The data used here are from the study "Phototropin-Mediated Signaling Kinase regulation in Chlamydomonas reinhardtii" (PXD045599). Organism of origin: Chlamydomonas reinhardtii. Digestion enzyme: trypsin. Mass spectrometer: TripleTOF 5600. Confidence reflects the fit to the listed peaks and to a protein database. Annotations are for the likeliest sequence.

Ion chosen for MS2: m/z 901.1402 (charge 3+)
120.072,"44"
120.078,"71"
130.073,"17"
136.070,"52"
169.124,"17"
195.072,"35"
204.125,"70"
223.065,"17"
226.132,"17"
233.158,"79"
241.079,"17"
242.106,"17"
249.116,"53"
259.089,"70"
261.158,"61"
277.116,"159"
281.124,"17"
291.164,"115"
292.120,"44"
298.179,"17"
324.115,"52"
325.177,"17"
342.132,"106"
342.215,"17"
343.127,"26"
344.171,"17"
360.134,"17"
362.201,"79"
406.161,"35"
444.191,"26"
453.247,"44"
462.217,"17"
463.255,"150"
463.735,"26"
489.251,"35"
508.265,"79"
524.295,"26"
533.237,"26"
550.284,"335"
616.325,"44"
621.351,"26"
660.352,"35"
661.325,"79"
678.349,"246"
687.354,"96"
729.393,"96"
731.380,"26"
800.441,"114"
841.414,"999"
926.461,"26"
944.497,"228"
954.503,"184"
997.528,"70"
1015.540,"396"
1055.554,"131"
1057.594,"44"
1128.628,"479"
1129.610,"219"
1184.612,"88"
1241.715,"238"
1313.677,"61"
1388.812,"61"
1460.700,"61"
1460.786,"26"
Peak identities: y3 +SGK (291.164) | y4 +A (362.201) | y5 +T (463.255) | y6 +S (550.284) | y7 +Q (678.349) | y8 +Y (841.414) | y9 +L (954.503) | y10 +T (1055.554) | y11 +E (1184.612) | y13 +FE (1460.700) | b6 (524.295) | b7 +Y (687.354) | b8 +I (800.441) | b10 +SG (944.497) | b11 +A (1015.540) | b12 +I (1128.628) | b13 +L (1241.715) | y7-17 (661.325) | b11-18 (997.528) | int PGLGQ (453.247)
Candidate peptides: {"APGLGQYISGAILFEETLYQSTASGK": "99%"}
PTMs: none
Calculated monoisotopic mass: 2700.3647 Da
Matched intensity: 67%
Backbone bonds with an ion: 16 of 25
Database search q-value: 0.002
Source protein: Fructose-bisphosphate aldolase 1, chloroplastic (ALDCHL, Q42690)
Position in protein: 84-109
Species: Chlamydomonas reinhardtii
Precursor neutral mass: 2700.399 Da
Residues whose order the peaks leave open: A1-Q6, S9-G10, F14-E15, S24-K26